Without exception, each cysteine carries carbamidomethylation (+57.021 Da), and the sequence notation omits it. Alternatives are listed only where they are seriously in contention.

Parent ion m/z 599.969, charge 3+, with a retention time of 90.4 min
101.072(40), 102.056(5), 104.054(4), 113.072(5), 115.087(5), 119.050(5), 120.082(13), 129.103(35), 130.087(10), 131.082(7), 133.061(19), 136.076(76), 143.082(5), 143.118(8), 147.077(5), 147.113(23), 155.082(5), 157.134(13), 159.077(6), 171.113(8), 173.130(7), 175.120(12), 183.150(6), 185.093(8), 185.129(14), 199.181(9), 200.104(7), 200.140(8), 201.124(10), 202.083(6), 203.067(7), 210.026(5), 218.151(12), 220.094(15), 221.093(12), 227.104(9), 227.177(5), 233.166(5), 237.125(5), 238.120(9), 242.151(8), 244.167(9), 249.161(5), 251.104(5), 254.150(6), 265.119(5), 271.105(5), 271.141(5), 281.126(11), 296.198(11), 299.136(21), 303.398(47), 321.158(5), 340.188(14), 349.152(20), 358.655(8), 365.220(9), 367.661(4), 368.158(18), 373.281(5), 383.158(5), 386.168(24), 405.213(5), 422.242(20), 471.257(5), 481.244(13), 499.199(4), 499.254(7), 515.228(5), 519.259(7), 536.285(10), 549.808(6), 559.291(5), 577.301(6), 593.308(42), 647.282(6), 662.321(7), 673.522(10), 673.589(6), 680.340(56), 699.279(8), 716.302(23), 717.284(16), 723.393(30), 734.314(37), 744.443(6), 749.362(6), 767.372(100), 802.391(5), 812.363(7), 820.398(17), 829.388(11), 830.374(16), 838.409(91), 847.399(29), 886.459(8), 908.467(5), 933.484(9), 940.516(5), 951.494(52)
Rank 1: YGQPSNSILASSGNGFAK
How sure: 0.99
Mods: none; Formula: C78H120N22O27; Monoisotopic mass: 1796.8693 Da; Explained intensity: 68%; Protein's organism: Drosophila melanogaster; Measured neutral mass: 1796.885 Da
Matched peaks: 101.072 immonium Q, 120.082 immonium F, 129.103 y1-H2O, 130.087 y1-NH3, 131.082 int. AS-CO, 136.076 immonium Y, 147.113 y1, 157.134 int. LA-CO, 159.077 int. AS, 185.093 int. PS, 185.129 int. LA, 199.181 int. IL-CO, 200.140 y2-H2O, 201.124 y2-NH3, 202.083 int. SN, 218.151 y2, 221.093 b2, 227.177 int. IL, 281.126 int. PSN-H2O, 299.136 int. PSN, 321.158 a3, 349.152 b3, 365.220 y3, 386.168 int. PSNS, 405.213 y4-NH3, 422.242 y4, 499.254 int. PSNSI, 515.228 b5-H2O, 519.259 y5-NH3, 536.285 y5, 593.308 y6, 647.282 b6, 680.340 y7, 716.302 b7-H2O, 717.284 b7-NH3, 734.314 b7, 749.362 y8-H2O, 767.372 y8, 820.398 y9-H2O, 829.388 b8-H2O, 830.374 b8-NH3, 838.409 y9, 847.399 b8, 933.484 y10-H2O, 951.494 y10

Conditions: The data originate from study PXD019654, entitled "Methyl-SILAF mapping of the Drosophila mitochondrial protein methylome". The sample was prepared from Drosophila melanogaster. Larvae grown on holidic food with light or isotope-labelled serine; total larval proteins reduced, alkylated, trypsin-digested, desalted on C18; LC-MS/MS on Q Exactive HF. The protease used was trypsin. The fragments were produced by HCD.